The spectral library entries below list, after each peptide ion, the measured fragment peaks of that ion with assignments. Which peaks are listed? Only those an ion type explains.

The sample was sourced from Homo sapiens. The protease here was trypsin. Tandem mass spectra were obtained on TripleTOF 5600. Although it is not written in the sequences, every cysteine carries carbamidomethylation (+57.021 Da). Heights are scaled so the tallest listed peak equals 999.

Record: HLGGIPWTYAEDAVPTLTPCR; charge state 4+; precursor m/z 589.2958
86.099   79 (Imm-L/I)
136.077   140 (Imm-Y)
159.089   79 (Imm-W)
235.107   118 (int. YA)
284.143   118 (int. PW)
316.117   222 (int. AED)
365.202   79 (b4)
422.724   440 (y7 2+)
432.203   282 (y3)
478.276   582 (b5)
504.250   183 (b9-H2O 2+)
533.249   384 (y4)
575.330   144 (b6)
646.328   359 (y5)
661.819   163 (b12-H2O 2+)
730.370   99 (y6-NH3)
761.420   265 (b7)
826.411   119 (y7-H2O)
844.442   999 (y7)
862.463   238 (b8)
1025.530   104 (b9)
1078.545   45 (b10-H2O)
1411.685   79 (b13)
Assignment confidence: high, 99%

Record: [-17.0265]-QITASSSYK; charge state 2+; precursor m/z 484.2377
130.084   135 (y1-NH3)
136.074   203 (Imm-Y)
197.132   271 (a2)
225.119   136 (b2)
308.160   203 (b3-H2O)
310.172   212 (y2)
326.173   558 (b3)
379.195   317 (b4-H2O)
397.209   520 (b4)
475.237   213 (parent-H2O 2+)
571.278   999 (b6)
642.297   633 (y6)
743.357   444 (y7)
Assignment confidence: high, 98%

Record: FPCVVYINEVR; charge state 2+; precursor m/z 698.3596
86.099   112 (Imm-L/I)
175.122   215 (y1)
217.136   198 (a2)
274.188   386 (y2)
405.154   271 (b3)
504.224   427 (b4)
517.281   182 (y4)
624.833   422 (y10 2+)
766.354   112 (b6)
776.413   107 (y6-NH3)
793.432   833 (y6)
892.496   999 (y7)
991.567   395 (y8)
1151.598   762 (y9)
1248.632   134 (y10)
Assignment confidence: high, 99%